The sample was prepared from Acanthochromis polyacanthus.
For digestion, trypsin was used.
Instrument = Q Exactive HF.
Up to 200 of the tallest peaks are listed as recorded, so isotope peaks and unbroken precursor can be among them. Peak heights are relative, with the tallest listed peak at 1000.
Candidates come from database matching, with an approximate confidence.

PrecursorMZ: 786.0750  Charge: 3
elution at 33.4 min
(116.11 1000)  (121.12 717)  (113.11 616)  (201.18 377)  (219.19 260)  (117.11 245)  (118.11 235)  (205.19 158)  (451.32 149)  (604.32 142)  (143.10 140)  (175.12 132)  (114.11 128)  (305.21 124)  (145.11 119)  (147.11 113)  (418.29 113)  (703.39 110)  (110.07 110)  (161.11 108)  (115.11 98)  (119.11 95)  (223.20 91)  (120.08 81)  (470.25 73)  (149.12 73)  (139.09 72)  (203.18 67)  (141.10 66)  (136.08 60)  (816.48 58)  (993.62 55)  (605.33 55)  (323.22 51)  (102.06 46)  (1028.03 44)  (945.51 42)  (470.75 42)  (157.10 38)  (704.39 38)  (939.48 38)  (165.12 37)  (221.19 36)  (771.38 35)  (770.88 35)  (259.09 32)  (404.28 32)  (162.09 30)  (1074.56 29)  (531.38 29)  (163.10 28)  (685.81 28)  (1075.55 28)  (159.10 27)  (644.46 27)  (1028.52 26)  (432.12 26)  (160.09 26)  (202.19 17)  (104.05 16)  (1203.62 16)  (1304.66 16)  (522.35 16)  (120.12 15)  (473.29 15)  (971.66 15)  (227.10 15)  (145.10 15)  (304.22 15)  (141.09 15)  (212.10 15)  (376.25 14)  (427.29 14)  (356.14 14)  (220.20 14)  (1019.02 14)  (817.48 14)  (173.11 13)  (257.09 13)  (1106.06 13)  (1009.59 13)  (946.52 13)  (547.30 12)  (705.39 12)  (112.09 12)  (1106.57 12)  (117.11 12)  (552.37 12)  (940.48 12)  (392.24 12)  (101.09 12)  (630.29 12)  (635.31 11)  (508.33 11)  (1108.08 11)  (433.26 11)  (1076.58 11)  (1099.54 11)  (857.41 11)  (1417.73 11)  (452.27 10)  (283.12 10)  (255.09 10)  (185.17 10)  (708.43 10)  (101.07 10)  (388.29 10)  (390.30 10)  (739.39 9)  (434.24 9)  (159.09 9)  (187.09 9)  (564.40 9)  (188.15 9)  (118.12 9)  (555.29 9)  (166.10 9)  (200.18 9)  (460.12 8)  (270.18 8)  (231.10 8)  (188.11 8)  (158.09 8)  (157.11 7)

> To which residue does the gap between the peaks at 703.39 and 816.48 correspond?
Difference 113.09, in line with leucine or isoleucine (L/I) (residue mass 113.08).

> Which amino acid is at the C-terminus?
Arginine (R).

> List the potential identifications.
[+304.2054]-FRSEDITEEELVGLMQR (confidence 0.99)

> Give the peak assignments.
101.07 imm. Q
102.06 imm. E
104.05 imm. M
112.09 imm. R-NH3
113.11 tag reporter
114.11 tag reporter
115.11 tag reporter
116.11 tag reporter
117.11 tag reporter
117.11 tag reporter
118.11 tag reporter
118.12 tag reporter
119.11 tag reporter
120.12 tag reporter
121.12 tag reporter
157.11 y1-H2O
158.09 y1-NH3
175.12 y1
305.21 whole tag
452.27 b1
470.25 b5 2+
470.75 b5 2+ iso1
547.30 y4
604.32 y5
605.33 y5 iso1
703.39 y6
704.39 y6 iso1
705.39 y6 iso2
770.88 b10 2+
771.38 b10 2+ iso1
816.48 y7
939.48 b5
940.48 b5 iso1
945.51 y8
946.52 y8 iso1
1019.02 b15-NH3 2+
1074.56 y9
1203.62 y10
1304.66 y11
1417.73 y12

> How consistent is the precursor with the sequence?
By calculation the m/z is 786.0755, which means an error of -0.7 ppm.

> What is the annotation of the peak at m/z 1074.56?
The identity of the m/z 1074.56 peak is y9: the last 9 residues (EELVGLMQR), charge 1+.

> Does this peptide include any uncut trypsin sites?
n = 1; after R2.

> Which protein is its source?
Carbonyl reductase 1 (A0A3Q1FFZ4), residues 66 to 82.